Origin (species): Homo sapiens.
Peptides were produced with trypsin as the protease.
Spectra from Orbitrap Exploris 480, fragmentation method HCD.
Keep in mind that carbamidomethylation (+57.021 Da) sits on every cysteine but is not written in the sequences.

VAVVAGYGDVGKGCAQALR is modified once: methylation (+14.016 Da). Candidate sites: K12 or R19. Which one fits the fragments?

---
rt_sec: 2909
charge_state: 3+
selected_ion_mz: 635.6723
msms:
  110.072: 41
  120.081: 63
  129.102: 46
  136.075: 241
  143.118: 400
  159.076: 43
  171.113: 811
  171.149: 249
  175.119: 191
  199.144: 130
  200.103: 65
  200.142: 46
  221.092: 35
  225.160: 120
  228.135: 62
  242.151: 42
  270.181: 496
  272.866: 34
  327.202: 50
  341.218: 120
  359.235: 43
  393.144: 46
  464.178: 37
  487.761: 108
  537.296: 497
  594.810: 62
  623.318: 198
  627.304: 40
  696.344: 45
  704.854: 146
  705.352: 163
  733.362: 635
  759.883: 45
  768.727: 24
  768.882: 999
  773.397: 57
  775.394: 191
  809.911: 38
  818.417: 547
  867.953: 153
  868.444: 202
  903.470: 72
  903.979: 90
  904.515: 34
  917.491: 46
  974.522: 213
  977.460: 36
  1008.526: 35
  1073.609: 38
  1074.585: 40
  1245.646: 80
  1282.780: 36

The peptide is VAVVAGYGDVGK[Methyl]GCAQALR, with the modification on K12. The evidence from y1 at 175.119, y3 at 359.235 and y7 at 775.394 fits K12 and not R19.

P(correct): 0.90
Fragment assignments:
- 175.119: y1
- 359.235: y3
- 775.394: y7
- 917.491: y8
- 974.522: y9
- 487.761: y9(2+)
- 537.296: y10(2+)
- 594.810: y11(2+)
- 1245.646: y12
- 623.318: y12(2+)
- 704.854: y13(2+)
- 733.362: y14(2+)
- 768.882: y15(2+)
- 818.417: y16(2+)
- 867.953: y17(2+)
- 903.470: y18(2+)
- 171.113: b2
- 270.181: b3
- 696.344: y13-NH3(2+)
- 759.883: y15-H2O(2+)
- 809.911: y16-NH3(2+)
- 143.118: a2
- 171.149: int VV-CO
- 199.144: int VV
- 200.103: int AQ
- 221.092: int GY
- 228.135: int VAG
- 327.202: int VVAG
- 341.218: int AVVA
- 136.075: imm(Y)
- 705.352: y13(2+) M+1
- 903.979: y18(2+) M+1